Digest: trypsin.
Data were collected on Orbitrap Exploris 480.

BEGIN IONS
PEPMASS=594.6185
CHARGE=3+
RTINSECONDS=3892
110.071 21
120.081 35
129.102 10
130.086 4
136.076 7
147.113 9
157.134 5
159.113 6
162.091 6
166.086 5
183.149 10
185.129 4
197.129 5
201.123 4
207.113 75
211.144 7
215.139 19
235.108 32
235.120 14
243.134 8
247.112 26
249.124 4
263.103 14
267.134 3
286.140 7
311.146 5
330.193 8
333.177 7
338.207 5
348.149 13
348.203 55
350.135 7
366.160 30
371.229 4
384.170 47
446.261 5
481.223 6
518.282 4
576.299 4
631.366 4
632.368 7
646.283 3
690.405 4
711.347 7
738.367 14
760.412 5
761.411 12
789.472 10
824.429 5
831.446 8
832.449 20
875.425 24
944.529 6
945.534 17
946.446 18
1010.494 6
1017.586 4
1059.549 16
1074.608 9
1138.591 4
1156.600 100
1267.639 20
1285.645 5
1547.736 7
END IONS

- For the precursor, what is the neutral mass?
  Result 1780.834 Da; calc: (m/z − 1.00728) × 3.

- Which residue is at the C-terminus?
  Residue: lysine (K).

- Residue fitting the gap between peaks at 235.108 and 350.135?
  That is a gap of 115.027, so it matches aspartate (D) (residue mass 115.027).

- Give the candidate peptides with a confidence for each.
  SFDFEPLAHYEIGEK
Confidence in the match: firm

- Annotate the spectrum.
    110.07 immonium H
  120.08 immonium F
  129.10 y1-H2O
  130.09 y1-NH3
  136.08 immonium Y
  147.11 y1
  157.13 internal LA-CO
  183.15 internal PL-CO
  185.13 internal LA
  207.11 a2
  211.14 internal PL
  235.11 b2
  263.10 internal FD
  333.18 y3
  350.14 b3
  446.26 y4
  711.35 internal PLAHYE
  738.37 y6
  875.43 y7
  1059.55 y9
  1138.59 y10-H2O
  1156.60 y10
  1267.64 y11-H2O
  1285.65 y11
  1547.74 y13
Likely interfering peptide: EILAEIEELK/2 at m/z 593.83, with b2 243.13, y4 518.28, y5 631.37, y6 760.41, y7 831.45, y8 944.53